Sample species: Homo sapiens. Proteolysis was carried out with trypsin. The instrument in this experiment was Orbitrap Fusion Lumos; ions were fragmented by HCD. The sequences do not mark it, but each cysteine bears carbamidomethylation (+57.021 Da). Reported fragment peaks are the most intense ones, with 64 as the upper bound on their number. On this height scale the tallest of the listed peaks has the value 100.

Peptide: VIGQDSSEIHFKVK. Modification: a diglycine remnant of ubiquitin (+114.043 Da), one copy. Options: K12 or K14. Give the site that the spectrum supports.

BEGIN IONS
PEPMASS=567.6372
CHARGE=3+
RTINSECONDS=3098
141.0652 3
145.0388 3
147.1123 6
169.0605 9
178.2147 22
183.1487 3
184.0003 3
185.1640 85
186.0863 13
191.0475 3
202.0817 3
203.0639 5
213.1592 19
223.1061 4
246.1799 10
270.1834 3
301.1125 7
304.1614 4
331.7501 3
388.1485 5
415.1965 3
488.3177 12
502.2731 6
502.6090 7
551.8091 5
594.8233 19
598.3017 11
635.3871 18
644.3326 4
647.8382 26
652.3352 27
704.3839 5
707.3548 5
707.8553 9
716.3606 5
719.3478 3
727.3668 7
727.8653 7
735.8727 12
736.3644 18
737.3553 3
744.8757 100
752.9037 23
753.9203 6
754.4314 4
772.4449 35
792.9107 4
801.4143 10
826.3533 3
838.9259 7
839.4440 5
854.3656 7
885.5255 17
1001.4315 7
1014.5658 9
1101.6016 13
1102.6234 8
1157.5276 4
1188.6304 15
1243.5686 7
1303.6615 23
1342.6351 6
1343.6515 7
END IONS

The modification is placed on K12, which gives VIGQDSSEIHFK[+114.0429]VK. Evidence: y1 at 147.1123 and y2 at 246.1799. Fits K12. Does not fit K14.

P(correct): 99%
Assignments: 147.1123 [y1], 185.1640 [a2], 186.0863 [int. GQ], 203.0639 [int. DS], 213.1592 [b2], 246.1799 [y2], 270.1834 [b3], 301.1125 [int. GQD], 488.3177 [y3], 594.8233 [y9(2+)], 635.3871 [y4], 652.3352 [y10(2+)], 707.3548 [y11-H2O(2+)], 707.8553 [y11-NH3(2+)], 716.3606 [y11(2+)], 719.3478 [b12-H2O(2+)], 735.8727 [y12-H2O(2+)], 736.3644 [y12-NH3(2+)], 744.8757 [y12(2+)], 772.4449 [y5], 792.9107 [y13-NH3(2+)], 801.4143 [y13(2+)], 885.5255 [y6], 1014.5658 [y7], 1101.6016 [y8], 1188.6304 [y9], 1303.6615 [y10]